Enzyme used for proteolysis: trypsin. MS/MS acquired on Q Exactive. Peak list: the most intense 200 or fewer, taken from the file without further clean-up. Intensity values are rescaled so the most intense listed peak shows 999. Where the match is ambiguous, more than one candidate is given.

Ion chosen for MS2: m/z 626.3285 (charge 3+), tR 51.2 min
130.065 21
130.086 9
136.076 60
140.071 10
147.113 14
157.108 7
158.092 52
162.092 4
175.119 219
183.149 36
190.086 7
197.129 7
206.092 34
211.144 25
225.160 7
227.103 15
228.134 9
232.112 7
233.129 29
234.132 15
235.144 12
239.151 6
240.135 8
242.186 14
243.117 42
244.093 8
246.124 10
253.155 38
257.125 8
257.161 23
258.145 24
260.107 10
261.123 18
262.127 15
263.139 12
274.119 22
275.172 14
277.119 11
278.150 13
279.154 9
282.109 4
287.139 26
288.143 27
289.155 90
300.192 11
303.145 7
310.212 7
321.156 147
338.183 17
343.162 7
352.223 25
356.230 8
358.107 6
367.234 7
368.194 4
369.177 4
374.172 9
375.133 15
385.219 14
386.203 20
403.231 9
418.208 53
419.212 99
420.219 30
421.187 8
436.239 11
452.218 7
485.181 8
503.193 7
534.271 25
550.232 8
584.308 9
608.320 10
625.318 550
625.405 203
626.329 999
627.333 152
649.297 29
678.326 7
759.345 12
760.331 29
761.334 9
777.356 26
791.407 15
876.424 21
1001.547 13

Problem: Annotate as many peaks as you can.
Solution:
147.113  y1 +K
275.172  y2 +Q
403.231  y3 +Q
534.271  y4 +M
649.297  y5 +D
777.356  y6 +Q
876.424  y7 +V
242.186  b2 +LK
791.407  b6
1001.547  b8 +PL
130.086  y1-NH3
257.161  y2-H2O
258.145  y2-NH3
385.219  y3-H2O
386.203  y3-NH3
759.345  y6-H2O
760.331  y6-NH3
225.160  b2-NH3
626.329  p+++
761.334  y6-NH3 13C

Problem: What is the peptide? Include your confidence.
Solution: LKSWFEPLVQDMQQK (confidence 99%)

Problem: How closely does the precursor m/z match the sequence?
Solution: We calculate m/z 626.3257, so the error is +4.5 ppm.